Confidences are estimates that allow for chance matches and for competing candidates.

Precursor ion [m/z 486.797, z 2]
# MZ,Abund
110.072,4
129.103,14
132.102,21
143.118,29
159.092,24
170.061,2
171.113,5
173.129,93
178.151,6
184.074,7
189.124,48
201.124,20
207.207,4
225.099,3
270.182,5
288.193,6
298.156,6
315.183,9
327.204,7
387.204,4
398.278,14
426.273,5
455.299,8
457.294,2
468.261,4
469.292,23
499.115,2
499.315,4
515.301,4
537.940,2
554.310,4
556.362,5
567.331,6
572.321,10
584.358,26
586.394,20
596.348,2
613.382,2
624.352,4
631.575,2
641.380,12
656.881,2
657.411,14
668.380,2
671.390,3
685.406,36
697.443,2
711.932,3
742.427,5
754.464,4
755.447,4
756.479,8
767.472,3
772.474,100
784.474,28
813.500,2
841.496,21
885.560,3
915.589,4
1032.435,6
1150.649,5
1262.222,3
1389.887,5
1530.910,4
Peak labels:
mz,ion
132.102,y1
189.124,y2
288.193,y3
586.394,y6
772.474,y7
885.560,y8
201.124,b2
387.204,b3
515.301,b4
572.321,b5
685.406,b6
784.474,b7
841.496,b8
171.113,y2-H2O
270.182,y3-H2O
755.447,y7-NH3
554.310,b5-H2O
668.380,b6-NH3
173.129,a2
657.411,a6
756.479,a7
813.500,a8
315.183,WK internal
327.204,GLVG internal
398.278,KGLV internal
159.092,Imm-W
Peptide candidates:
1. SLWKGLVGI	0.99
Calculated mass: 971.5804 Da
Backbone bonds with an ion: 8 of 8
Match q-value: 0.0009
Taxon: Homo sapiens
Stretches of unproven order: none

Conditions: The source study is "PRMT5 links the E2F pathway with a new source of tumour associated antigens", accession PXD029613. Sample origin: Homo sapiens. Experimental condition: strain: HCT116; material: colon cancer cells. No protease was used to prepare these peptides. Mass spectrometer used: Orbitrap Fusion Lumos.